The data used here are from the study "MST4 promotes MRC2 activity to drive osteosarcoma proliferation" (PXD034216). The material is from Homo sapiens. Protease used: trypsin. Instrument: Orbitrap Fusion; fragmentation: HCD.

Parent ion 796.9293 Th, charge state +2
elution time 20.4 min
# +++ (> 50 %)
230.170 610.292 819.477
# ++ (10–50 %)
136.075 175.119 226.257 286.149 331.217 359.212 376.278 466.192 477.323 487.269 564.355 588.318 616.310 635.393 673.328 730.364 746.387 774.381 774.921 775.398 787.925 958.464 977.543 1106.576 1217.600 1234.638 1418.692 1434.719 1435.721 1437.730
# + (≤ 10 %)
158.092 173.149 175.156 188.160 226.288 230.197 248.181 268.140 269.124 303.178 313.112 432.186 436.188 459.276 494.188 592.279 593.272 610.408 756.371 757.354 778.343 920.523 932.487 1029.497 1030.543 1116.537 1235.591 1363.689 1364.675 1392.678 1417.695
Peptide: [TMT6plex]-EQEGTPSASTK[TMT6plex] (confidence 99%)
Theoretical neutral mass: 1591.8459 Da | Precursor error: -1.2 ppm | Cleavages seen: 9 of 10 | Organism: Homo sapiens | Residues the ladder does not order: P6-S7
Explained peaks: 376.278: y1 +K[TMT6plex], 477.323: y2 +T, 564.355: y3 +S, 635.393: y4 +A, 819.477: y6 +PS, 920.523: y7 +T, 977.543: y8 +G, 1106.576: y9 +E, 1234.638: y10 +Q, 359.212: b1 +[TMT6plex]-E, 487.269: b2 +Q, 616.310: b3 +E, 673.328: b4 +G, 774.381: b5 +T, 958.464: b7 +PS, 1029.497: b8 +A, 1116.537: b9 +S, 756.371: b5-H2O, 757.354: b5-NH3, 331.217: a1, 459.276: a2, 588.318: a3, 746.387: a5, 787.925: p-H2O++, 230.170: intact tag